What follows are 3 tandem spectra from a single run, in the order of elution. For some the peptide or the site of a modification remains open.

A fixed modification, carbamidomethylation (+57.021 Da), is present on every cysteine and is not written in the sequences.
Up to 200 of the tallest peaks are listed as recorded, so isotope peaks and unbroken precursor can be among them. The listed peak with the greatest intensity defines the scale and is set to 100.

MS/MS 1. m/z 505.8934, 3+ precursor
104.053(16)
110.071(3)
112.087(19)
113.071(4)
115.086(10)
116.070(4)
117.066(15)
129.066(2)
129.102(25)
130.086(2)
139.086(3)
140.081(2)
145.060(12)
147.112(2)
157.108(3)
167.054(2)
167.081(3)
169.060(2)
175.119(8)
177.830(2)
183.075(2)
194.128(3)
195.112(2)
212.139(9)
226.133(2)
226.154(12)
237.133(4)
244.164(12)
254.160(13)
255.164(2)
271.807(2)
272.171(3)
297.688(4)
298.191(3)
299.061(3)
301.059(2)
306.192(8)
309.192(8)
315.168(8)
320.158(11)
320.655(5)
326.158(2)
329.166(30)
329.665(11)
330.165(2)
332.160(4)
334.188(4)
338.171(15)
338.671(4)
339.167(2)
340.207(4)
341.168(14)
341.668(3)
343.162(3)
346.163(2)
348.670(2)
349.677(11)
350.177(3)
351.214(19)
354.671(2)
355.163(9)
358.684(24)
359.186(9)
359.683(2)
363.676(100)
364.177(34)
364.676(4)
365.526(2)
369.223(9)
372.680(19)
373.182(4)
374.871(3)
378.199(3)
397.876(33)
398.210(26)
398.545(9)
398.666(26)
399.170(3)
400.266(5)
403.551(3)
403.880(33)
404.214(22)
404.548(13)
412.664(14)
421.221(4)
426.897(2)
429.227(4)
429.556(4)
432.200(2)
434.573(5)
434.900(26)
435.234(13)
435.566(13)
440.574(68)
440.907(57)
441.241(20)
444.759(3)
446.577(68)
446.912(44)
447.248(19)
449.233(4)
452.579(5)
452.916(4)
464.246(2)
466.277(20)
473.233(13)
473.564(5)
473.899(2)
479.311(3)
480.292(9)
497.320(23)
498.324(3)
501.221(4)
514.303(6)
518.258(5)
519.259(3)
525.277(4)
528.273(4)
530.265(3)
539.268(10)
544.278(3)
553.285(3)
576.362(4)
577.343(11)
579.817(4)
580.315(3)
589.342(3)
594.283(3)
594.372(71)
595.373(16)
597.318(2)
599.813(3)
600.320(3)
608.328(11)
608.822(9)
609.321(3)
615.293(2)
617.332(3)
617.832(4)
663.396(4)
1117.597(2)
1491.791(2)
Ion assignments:
y1	147.112
y2	244.164
y3	400.266
y4	497.320
y5	594.372
y5++	297.688
b2	145.060
b4	432.200
y1-H2O	129.102
y1-NH3	130.086
y2-H2O	226.154
y4-H2O	479.311
y4-NH3	480.292
y5-NH3	577.343
y6-H3PO4	663.396
y6-NH3++	372.680
b5-H3PO4	501.221
b6-H3PO4++	329.166
b7-H3PO4++	412.664
a2	117.066
precursor-H3PO4+++	473.233
internal-PPR	351.214
immonium M	104.053
immonium R-NH3	112.087
y5++ M+1	298.191
b6-H3PO4++ M+1	329.665
b6-H3PO4++ M+2	330.165
y6-NH3++ M+1	373.182
precursor-H3PO4+++ M+1	473.564
precursor-H3PO4+++ M+2	473.899
y4 M+1	498.324
y5 M+1	595.373
Call: SGMRS[Phospho]RS[Phospho]PPRPK (confidence 95%)

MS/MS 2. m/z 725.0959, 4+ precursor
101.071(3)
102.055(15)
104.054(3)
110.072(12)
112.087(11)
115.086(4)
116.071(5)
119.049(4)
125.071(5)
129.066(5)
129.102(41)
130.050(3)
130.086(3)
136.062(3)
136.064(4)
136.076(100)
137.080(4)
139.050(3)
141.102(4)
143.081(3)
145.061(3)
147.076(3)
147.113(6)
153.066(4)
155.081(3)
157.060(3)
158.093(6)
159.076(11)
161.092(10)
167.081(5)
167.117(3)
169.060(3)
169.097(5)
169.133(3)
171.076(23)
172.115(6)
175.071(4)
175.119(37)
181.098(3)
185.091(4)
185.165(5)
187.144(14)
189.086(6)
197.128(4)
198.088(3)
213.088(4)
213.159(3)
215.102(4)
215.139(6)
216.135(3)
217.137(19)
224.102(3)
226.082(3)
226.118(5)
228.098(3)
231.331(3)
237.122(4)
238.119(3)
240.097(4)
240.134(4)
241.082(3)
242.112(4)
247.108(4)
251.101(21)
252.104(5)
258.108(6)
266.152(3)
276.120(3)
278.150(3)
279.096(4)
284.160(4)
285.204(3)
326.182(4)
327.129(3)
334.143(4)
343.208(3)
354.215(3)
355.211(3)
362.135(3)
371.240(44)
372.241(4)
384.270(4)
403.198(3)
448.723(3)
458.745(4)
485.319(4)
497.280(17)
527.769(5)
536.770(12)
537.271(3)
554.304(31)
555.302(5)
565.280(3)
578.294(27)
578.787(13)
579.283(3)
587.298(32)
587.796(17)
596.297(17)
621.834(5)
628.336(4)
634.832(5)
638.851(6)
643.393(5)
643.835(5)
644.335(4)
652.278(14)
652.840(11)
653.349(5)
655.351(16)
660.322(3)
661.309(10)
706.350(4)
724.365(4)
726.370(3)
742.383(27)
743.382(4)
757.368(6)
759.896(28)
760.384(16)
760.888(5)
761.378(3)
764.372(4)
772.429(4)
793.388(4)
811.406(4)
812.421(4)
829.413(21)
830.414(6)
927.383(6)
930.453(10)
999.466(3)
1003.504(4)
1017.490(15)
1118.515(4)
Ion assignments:
y1	175.119
y3	371.240
y6	652.278
y9	927.383
b2	285.204
b3	384.270
b4	485.319
b6	643.393
b7	772.429
b9++	458.745
b10	1003.504
b12++	596.297
b13++	652.840
b15++	759.896
y1-NH3	158.093
y3-NH3	354.215
y5-H3PO4	497.280
y6-H3PO4	554.304
y7-H3PO4	655.351
y8-H3PO4	742.383
y9-H3PO4	829.413
y10-H3PO4	930.453
y11-H3PO4	1017.490
b8-NH3	812.421
b11-H2O++	536.770
b12-H2O++	587.298
b13-H2O++	643.835
internal-GS	145.061
internal-SS-CO	147.076
internal-SS-H2O	157.060
internal-TG	159.076
internal-ST-CO	161.092
internal-PV-CO	169.133
internal-ST-H2O	171.076
internal-SS	175.071
internal-LV-CO	185.165
internal-TL-CO	187.144
internal-ST	189.086
internal-PV	197.128
internal-LV	213.159
internal-VD	215.102
internal-TL	215.139
internal-DY-CO	251.101
internal-SST-H2O	258.108
internal-SST	276.120
internal-DY	279.096
immonium E	102.055
immonium R-NH3	112.087
immonium Y	136.076
immonium Y M+1	137.080
internal-DY-CO M+1	252.104
y3 M+1	372.241
b11-H2O++ M+1	537.271
b12-H2O++ M+1	587.796
b13-H2O++ M+1	644.335
y8-H3PO4 M+1	743.382
y9-H3PO4 M+1	830.414
Call: RKVTGTEGSSSTLVDYTSTSSTGGS[Phospho]PVR (confidence 99%)

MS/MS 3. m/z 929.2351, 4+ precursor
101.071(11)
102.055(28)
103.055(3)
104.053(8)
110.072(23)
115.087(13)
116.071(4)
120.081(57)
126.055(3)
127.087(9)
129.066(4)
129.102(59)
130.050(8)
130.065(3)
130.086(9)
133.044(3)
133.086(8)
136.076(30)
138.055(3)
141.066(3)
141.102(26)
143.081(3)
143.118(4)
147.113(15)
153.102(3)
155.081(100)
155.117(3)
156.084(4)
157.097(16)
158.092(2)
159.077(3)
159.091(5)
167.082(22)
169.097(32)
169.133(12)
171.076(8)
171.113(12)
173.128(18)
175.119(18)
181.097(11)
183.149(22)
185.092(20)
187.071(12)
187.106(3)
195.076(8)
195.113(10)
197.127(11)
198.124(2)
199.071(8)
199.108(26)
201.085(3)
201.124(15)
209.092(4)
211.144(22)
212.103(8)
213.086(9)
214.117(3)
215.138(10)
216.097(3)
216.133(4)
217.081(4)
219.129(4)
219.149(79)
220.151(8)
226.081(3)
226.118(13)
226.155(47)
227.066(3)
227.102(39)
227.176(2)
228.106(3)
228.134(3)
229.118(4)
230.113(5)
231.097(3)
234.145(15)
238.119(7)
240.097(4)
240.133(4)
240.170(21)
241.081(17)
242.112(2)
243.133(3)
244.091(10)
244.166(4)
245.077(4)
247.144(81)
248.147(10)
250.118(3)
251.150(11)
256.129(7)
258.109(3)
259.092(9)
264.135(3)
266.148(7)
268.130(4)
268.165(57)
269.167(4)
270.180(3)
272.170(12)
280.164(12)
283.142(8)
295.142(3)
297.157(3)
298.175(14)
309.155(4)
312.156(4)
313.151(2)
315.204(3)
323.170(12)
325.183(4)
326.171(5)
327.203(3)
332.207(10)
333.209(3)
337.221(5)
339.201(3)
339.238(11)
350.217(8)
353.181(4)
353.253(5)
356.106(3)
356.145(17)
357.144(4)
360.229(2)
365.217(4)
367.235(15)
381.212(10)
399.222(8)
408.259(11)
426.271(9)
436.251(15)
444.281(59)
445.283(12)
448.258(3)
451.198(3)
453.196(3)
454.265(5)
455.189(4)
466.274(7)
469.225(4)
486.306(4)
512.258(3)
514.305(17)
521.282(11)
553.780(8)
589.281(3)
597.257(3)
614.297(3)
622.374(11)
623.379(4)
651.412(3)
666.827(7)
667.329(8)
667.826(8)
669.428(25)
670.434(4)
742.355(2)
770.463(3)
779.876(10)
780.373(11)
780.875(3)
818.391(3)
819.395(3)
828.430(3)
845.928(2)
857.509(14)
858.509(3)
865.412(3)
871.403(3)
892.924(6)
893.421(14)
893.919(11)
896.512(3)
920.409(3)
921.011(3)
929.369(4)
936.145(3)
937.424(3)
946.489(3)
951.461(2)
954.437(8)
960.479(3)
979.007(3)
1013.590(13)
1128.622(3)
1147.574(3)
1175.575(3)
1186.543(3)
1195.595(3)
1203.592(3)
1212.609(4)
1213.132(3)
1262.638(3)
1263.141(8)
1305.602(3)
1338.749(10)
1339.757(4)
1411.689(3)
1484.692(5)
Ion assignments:
y1	147.113
y2	234.145
y4	444.281
y6	669.428
y8	857.509
y10	1013.590
y11	1128.622
y26++	1411.689
b2	247.144
b3	360.229
b5	514.305
y1-H2O	129.102
y1-NH3	130.086
y2-H2O	216.133
y4-H2O	426.271
y6-H2O	651.412
y23-NH3++	1212.609
y24-H2O++	1262.638
y24-NH3++	1263.141
a2	219.149
a5	486.306
internal-PAP	266.148
internal-IPG	268.165
internal-PLS-H2O	280.164
internal-PLS	298.175
internal-PLD	326.171
internal-TPK	327.203
internal-GLPA	339.201
internal-KPL	339.238
internal-PGLP	365.217
internal-STPL	399.222
immonium M	104.053
immonium F	120.081
a2 M+1	220.151
b2 M+1	248.147
internal-IPG M+1	269.167
y4 M+1	445.283
y6 M+1	670.434
y8 M+1	858.509
Call: VFIPGLPAPS[Phospho]LTMSNTMPRPSTPLDGVSTPKPLSK (confidence 25%); VFIPGLPAPSLTMS[Phospho]NTMPRPSTPLDGVSTPKPLSK (confidence 20%); VFIPGLPAPSLTMSNTMPRPST[Phospho]PLDGVSTPKPLSK (confidence 15%); VFIPGLPAPSLT[Phospho]MSNTMPRPSTPLDGVSTPKPLSK (confidence 15%); something else (confidence 25%)
The site of the modification is ambiguous.

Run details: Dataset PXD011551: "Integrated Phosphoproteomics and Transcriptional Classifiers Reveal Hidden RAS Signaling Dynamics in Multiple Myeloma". The origin of the sample is Homo sapiens. The sample: health: multiple myeloma; strain: MM.1S; extract: phosphopeptide enrichment (Fe3+-IMAC). Cleavage enzyme: trypsin. Instrument: Q Exactive Plus (fragmentation by HCD).